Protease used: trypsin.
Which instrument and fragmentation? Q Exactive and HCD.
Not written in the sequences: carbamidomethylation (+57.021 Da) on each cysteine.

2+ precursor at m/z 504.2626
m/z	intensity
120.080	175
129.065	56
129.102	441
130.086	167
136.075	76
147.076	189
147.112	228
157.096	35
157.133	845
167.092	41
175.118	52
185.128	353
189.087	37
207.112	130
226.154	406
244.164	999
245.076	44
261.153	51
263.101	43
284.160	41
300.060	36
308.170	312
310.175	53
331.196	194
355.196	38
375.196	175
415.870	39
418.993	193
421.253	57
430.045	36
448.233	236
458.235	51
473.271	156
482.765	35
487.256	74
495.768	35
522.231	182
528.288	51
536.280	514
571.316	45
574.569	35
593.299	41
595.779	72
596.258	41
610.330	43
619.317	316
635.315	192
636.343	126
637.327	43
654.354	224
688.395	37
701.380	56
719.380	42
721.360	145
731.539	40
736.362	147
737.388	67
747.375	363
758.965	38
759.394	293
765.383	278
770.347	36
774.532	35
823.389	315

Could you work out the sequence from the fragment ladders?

With m/z 504.2626 and charge 2+, the precursor has a neutral mass of 1006.511 Da.

Starting from water plus a proton (19.018), the y series reads from the C-terminus:
y1 147.112: +128.094 = K
y2 261.153: +114.041 = N
y3 375.196: +114.043 = N
y4 522.231: +147.035 = M(+15.99)
y5 635.315: +113.084 = L/I
y6 736.362: +101.047 = T
y7 823.389: +87.027 = S
What is left from the last y ion to MH+: 184.13 = perhaps A + L/I (order unknown)

These steps get as far as [184.13]STLM[+15.9949]NNK, leaving the gaps open. Any L could be I.

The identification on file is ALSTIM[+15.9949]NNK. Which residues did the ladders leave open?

184.13 Da is AL, whose residues add up to 184.121.
Peptide mass: 1006.512 Da (calculated).

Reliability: near certain
Fragment ions:
mz,ion
129.102,y1-H2O+
130.086,y1-NH3+
147.112,y1+
157.133,a2+
185.128,b2+
189.087,int ST
244.164,a3+
261.153,y2+
355.196,b4-H2O+
375.196,y3+
458.235,y4-CH4SO+
522.231,y4+
571.316,y5-CH4SO+
635.315,y5+
736.362,y6+
759.394,y7-CH4SO+
823.389,y7+